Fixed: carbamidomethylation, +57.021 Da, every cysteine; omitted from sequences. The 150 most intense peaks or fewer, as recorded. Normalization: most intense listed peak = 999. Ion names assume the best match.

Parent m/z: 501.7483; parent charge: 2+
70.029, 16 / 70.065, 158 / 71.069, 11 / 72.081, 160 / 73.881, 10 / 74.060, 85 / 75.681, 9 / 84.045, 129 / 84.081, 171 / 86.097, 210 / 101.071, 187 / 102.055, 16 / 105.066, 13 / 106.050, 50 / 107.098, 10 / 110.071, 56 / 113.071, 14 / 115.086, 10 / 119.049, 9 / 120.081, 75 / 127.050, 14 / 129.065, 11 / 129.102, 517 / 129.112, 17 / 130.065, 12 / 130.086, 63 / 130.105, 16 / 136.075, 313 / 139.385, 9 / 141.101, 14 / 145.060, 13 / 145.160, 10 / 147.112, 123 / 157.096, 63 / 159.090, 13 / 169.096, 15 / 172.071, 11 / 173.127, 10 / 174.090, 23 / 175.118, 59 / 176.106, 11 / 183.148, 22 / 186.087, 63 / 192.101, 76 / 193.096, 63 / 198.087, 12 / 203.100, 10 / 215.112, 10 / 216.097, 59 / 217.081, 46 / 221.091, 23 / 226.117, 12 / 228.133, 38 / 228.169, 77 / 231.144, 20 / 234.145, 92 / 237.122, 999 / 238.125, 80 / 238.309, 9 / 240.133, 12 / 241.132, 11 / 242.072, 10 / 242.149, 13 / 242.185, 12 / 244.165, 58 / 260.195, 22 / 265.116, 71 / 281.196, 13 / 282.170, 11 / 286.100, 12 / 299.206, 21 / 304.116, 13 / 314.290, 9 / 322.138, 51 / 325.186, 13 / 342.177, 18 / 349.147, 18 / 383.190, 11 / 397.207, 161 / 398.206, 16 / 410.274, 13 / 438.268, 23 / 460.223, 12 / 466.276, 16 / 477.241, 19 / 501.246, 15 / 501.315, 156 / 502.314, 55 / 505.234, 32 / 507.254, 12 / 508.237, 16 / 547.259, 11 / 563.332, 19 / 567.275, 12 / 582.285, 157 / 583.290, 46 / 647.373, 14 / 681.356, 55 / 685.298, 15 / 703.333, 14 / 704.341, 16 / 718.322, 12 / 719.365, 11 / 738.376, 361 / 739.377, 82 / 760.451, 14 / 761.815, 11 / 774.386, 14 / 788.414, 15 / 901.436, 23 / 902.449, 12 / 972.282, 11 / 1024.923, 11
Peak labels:
* 237.12 = a2
* 129.10 = y1-H2O
* 738.38 = y7
* 136.08 = Imm-Y
* 101.07 = Imm-Q
* 84.08 = Imm-K-NH3
* 397.21 = y3
* 72.08 = Imm-V
* 582.29 = y5
* 84.05 = Imm-Q-NH3
* 147.11 = y1
* 234.15 = y2
* 74.06 = a1
* 739.38 = y7 isotope
* 238.13 = a2 isotope
* 265.12 = b2
* 186.09 = GQ internal
* 193.10 = YG-CO internal
* 130.09 = y1-NH3
* 157.10 = GV internal
* 681.36 = y6
* 322.14 = b3
* 583.29 = y5 isotope
* 221.09 = YG internal
* 901.44 = y8
* 349.15 = GQY internal
* 342.18 = GVGQ internal
* 508.24 = y4-NH3
* 507.25 = y4-H2O
* 460.22 = b5-H2O
Top hit: TYGVGQYSK, probability 99%
PTMs: none; Formula: C45H67N11O15; Monoisotopic mass: 1001.4818 Da; Mass error: +0.2 ppm; Bond coverage: 7 of 8; Species: Mytilus edulis; Order taken from the database: G5-Q6

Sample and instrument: Organism: Mytilus edulis. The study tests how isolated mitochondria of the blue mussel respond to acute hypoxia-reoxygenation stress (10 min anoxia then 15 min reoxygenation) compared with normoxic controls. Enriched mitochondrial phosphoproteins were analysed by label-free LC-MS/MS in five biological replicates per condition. Sample details: material: digestive gland mitochondria; extract: phosphoprotein enrichment; treatment: normoxic control. Protease: trypsin. Source instrument: Q Exactive.